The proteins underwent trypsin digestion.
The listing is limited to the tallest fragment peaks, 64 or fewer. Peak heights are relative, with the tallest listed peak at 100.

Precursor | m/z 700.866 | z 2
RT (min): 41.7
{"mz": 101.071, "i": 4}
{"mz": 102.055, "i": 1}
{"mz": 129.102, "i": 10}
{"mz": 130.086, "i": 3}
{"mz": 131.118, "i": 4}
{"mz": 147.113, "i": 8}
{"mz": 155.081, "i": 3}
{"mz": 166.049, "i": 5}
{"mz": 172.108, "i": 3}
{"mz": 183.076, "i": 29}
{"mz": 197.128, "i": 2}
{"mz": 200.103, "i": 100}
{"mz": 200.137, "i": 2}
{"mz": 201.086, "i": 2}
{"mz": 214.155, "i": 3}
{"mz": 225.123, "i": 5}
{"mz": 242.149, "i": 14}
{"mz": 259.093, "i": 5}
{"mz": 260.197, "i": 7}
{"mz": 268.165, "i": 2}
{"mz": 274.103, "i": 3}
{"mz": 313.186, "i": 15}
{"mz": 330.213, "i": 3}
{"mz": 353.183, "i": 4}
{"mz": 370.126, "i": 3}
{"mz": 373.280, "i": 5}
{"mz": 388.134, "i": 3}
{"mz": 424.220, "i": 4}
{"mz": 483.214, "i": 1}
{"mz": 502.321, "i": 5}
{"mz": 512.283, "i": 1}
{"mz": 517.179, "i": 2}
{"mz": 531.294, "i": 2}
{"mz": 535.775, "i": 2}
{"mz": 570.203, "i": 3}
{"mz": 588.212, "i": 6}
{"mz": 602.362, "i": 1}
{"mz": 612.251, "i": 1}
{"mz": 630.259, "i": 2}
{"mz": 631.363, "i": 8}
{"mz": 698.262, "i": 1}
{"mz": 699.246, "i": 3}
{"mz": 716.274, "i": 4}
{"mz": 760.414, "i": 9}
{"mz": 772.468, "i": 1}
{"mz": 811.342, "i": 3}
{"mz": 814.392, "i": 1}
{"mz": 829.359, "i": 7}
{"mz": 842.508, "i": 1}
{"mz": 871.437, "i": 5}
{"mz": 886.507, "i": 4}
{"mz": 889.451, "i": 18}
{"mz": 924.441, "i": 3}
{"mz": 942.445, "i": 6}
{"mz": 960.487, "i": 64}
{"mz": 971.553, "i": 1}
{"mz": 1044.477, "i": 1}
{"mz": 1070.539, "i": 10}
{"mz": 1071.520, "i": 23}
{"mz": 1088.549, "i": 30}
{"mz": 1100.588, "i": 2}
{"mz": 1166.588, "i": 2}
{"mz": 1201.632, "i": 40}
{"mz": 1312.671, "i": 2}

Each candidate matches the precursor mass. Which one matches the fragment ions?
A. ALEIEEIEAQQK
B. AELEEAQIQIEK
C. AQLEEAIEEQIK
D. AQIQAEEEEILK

D. Tally of matched b and y ions: 1 for A, 2 for B, 6 for C and 13 for D.

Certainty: 99%
Assigned peaks:
imm Q	101.071
imm E	102.055
y1-H2O	129.102
y1-NH3	130.086
y1	147.113
a2	172.108
b2-NH3	183.076
b2	200.103
internal-AE	201.086
internal-QI-CO	214.155
internal-QI	242.149
internal-EE	259.093
y2	260.197
b3	313.186
internal-EEE-H2O	370.126
y3	373.280
internal-EEE	388.134
b4-NH3	424.220
y4	502.321
b5	512.283
internal-EEEE	517.179
y9-H2O 2+	535.775
y5	631.363
y6	760.414
y7-H2O	871.437
y7	889.451
y8	960.487
y9-H2O	1070.539
y9-NH3	1071.520
y9	1088.549
y10	1201.632
y11-NH3	1312.671